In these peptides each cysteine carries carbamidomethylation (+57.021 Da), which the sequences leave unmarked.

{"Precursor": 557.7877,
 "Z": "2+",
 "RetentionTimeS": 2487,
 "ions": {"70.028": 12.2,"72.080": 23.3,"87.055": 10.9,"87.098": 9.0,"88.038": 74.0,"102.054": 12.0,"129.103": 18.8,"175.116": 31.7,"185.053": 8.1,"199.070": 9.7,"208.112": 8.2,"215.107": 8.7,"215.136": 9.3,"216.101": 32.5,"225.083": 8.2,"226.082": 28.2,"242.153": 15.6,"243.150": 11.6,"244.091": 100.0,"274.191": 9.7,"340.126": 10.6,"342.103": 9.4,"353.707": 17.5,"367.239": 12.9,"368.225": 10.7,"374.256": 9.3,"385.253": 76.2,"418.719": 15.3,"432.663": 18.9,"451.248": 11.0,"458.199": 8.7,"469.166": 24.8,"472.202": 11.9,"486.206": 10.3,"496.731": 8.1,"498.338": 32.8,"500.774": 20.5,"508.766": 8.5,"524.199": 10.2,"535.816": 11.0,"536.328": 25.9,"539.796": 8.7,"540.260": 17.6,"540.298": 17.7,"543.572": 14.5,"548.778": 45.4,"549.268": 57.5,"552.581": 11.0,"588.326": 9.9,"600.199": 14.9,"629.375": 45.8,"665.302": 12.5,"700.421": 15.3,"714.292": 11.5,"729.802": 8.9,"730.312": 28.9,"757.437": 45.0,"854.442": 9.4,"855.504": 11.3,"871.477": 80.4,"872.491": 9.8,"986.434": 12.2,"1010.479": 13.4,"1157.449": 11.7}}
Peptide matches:
#1 NENGAMIPLR, 99%
Mods: none
Molecular formula: C46H79N15O15S
Matched intensity: 54%
Bonds covered: 7 of 9
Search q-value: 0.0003
From protein: S-adenosylmethionine synthase (L484_022555, W9R8A3)
Residues the ladder does not order: N1-E2, P8-L9
Annotated peaks: 175.12 -> y1+; 385.25 -> y3+; 498.34 -> y4+; 629.38 -> y5+; 700.42 -> y6+; 757.44 -> y7+; 871.48 -> y8+; 244.09 -> b2+; 730.31 -> b7+; 368.23 -> y3-NH3+; 854.44 -> y8-NH3+; 226.08 -> b2-H2O+; 340.13 -> b3-H2O+; 469.17 -> b5-NH3+; 600.20 -> b6-NH3+; 87.06 -> a1+; 216.10 -> a2+; 548.78 -> parent-H2O++; 549.27 -> parent-NH3++; 102.05 -> imm E

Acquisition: Derived from Morus alba. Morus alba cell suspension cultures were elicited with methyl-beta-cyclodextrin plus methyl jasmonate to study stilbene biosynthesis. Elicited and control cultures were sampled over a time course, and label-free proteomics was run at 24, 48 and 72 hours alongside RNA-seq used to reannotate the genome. The enzyme used for digestion was trypsin. How were the spectra acquired? On 6550 iFunnel Q-TOF LC/MS, using CID.